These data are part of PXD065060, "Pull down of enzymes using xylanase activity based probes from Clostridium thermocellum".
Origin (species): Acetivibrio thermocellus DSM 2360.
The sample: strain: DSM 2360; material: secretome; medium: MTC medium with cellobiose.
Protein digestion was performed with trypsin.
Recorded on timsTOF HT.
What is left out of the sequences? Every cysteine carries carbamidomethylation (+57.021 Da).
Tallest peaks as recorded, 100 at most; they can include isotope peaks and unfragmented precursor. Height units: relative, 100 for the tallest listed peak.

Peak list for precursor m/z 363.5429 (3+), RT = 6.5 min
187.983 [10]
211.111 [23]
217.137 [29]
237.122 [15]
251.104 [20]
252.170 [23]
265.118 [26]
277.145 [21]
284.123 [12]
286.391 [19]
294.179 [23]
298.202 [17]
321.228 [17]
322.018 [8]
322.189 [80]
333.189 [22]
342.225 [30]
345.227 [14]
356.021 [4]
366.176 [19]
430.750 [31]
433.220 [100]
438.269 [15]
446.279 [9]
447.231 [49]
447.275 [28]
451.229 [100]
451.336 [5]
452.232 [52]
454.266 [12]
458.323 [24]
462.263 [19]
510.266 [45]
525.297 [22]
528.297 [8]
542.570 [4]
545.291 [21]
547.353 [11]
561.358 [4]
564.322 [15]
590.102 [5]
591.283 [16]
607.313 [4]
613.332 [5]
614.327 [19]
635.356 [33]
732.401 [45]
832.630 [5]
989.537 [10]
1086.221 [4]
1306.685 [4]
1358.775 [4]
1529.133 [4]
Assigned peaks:
322.189	y_2
451.229	y_3
564.322	y_4
635.356	y_5
732.401	y_6
430.750	y_7²⁺
454.266	b_4
525.297	b_5
433.220	y_3-H2O
211.111	b_2-H2O
452.232	y_3 isotope
Ranked matches:
1) DLKPAIEFR - firm, 99%
PTMs: none
Elemental formula: C50H81N13O14
Theoretical neutral mass: 1087.6026 Da
Error: +3.9 ppm
Intensity explained: 44%
Bonds covered: 6 of 8
Organism: Acetivibrio thermocellus
Observed mass: 1087.607 Da